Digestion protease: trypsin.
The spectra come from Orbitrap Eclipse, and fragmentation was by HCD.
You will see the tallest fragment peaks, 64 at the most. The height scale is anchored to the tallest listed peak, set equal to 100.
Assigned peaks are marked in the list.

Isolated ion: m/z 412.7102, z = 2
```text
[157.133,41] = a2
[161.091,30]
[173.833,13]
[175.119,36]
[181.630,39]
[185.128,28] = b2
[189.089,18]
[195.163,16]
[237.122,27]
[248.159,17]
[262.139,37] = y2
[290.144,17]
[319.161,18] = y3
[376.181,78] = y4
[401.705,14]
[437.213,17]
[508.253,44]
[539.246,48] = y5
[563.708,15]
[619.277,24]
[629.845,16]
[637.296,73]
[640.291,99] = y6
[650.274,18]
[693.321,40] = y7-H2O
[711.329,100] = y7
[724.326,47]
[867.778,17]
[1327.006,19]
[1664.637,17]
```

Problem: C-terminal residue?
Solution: The residue is lysine (K).

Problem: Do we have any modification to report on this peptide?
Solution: None.

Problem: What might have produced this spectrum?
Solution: LATYGGDK (prob. 99%)

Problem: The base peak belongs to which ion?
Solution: Ion: y7. m/z: 711.329. Corresponds to the last 7 residues (ATYGGDK), charge 1+.

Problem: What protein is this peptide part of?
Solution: NAD-dependent malic enzyme, mitochondrial (MAE1, P36013), residues 222 to 229.

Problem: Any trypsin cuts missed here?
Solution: Missed sites: 0.